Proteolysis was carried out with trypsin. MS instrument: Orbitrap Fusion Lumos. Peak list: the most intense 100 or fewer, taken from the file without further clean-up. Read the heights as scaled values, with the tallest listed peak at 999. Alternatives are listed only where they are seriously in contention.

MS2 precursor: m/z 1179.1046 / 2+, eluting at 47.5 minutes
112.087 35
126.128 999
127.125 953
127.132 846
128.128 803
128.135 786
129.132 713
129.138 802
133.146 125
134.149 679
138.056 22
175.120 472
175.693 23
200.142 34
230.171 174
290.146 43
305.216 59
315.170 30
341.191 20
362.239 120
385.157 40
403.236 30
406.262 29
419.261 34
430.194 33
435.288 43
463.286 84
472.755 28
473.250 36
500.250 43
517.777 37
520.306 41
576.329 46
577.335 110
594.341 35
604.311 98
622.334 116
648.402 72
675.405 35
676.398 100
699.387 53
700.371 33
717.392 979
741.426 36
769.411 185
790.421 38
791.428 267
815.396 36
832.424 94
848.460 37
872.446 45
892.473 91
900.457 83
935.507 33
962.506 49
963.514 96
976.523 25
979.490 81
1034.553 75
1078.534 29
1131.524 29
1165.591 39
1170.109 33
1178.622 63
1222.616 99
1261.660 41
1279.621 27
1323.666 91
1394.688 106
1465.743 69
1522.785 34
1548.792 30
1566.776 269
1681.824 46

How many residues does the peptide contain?
Peptide length = 21 residues.

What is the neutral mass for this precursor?
(m/z − 1.00728) × 2 = 2356.195 Da.

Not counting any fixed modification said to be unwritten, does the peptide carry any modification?
Yes; a TMTpro tag on the N-terminus.

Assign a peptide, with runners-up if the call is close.
(tmtpro)-GTGGVDTAATGSVFDISNLDR
Est. probability: 99%

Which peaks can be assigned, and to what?
175.120: y1, 290.146: y2, 403.236: y3, 604.311: y5, 717.392: y6, 832.424: y7, 979.490: y8, 1165.591: y10, 1222.616: y11, 1323.666: y12, 1394.688: y13, 1465.743: y14, 1566.776: y15, 1681.824: y16, 362.239: b1, 463.286: b2, 520.306: b3, 577.335: b4, 676.398: b5, 791.428: b6, 892.473: b7, 963.514: b8, 1034.553: b9, 500.250: y4-NH3, 699.387: y6-H2O, 700.371: y6-NH3, 815.396: y7-NH3, 1548.792: y15-H2O, 1261.660: b12-H2O, 435.288: a2, 648.402: a5, 1170.109: precursor-H2O^2, 315.170: ISN internal, 430.194: DISN internal, 112.087: imm R-NH3, 305.216: tag ion, 126.128: reporter ion, 127.125: reporter ion, 127.132: reporter ion, 128.128: reporter ion, 128.135: reporter ion, 129.132: reporter ion, 129.138: reporter ion, 133.146: reporter ion, 134.149: reporter ion

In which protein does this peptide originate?
Creatine kinase U-type, mitochondrial (Ckmt1, P30275), residues 355 to 375.